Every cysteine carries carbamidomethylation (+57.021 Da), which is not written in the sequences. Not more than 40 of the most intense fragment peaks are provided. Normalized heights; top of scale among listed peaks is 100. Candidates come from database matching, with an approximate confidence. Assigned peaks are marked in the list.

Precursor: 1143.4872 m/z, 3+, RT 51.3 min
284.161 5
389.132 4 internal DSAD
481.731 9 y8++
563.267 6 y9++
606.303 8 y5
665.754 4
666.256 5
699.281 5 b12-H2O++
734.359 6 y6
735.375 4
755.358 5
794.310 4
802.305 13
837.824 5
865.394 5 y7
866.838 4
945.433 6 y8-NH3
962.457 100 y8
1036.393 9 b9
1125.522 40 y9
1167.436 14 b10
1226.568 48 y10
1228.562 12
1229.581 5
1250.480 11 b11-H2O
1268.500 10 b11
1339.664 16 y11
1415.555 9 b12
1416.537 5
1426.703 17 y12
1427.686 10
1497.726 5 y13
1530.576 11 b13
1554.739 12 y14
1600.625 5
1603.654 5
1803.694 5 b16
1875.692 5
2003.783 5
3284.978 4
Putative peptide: [+42.0106]-SAPNDNEHEMTFDSADAGASLTYPMQCSALR, secure, 99%
Modifications: acetylation on the N-terminus | Molecular formula: C141H214N40O54S3 | Monoisotopic mass: 3427.4391 Da | Explained intensity: 77% | Bond coverage: 16 of 30 | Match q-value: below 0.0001 | Protein match: Eukaryotic translation initiation factor 5A (eIF5A, D5L6Z3) | Organism: Gibberella zeae | Measured neutral mass: 3427.440 Da

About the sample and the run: This sample is of Fusarium graminearum origin. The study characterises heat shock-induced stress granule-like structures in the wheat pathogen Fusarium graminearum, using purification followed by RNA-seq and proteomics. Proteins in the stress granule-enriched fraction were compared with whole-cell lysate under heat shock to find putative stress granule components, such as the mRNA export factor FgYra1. Peptides were generated by digestion with trypsin. Instrument of acquisition: Q Exactive.